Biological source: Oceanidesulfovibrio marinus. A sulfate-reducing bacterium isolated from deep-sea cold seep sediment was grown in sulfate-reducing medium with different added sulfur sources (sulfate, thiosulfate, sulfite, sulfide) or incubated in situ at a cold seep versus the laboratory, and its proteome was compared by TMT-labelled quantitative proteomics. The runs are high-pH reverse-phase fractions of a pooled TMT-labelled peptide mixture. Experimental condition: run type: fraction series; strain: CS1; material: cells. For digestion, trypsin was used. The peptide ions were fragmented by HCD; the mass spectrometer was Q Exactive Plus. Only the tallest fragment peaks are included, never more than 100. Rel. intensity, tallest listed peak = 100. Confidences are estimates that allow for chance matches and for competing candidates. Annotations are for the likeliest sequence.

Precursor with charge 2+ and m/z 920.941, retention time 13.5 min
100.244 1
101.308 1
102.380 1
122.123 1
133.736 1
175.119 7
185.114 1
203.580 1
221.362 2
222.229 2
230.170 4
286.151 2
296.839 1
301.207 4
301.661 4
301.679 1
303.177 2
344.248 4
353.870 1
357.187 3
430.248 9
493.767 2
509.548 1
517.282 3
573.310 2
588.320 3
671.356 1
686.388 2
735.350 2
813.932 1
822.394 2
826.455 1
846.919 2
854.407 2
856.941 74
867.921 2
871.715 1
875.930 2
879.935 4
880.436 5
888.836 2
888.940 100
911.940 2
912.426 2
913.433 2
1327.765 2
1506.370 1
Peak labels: y1 = 175.12 | y2 = 303.18 | y5 = 573.31 | y6 = 686.39 | b1 = 301.21 | b2 = 430.25 | b3 = 517.28 | b4 = 588.32 | b5 = 735.35 | b6 = 822.39 | y2-NH3 = 286.15 | y3-NH3 = 357.19 | y8-CH4SO = 826.46 | b5-CH4SO = 671.36 | precursor-CH4SO²⁺ = 888.94 | precursor-H2O²⁺ = 911.94 | precursor-NH3²⁺ = 912.43 | tag ion = 230.17
Sequence: [TMT6plex]-AESAM[Oxidation]SEGM[Oxidation]LQAAQR (0.99)
PTMs: a TMT 6/10/11-plex tag on the N-terminus, oxidation on M5 and oxidation on M9; Calculated mass: 1839.8658 Da; Backbone bonds with an ion: 10 of 14; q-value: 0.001; Observed mass: 1839.867 Da; Residues whose order the peaks leave open: E7-M9, Q11-A13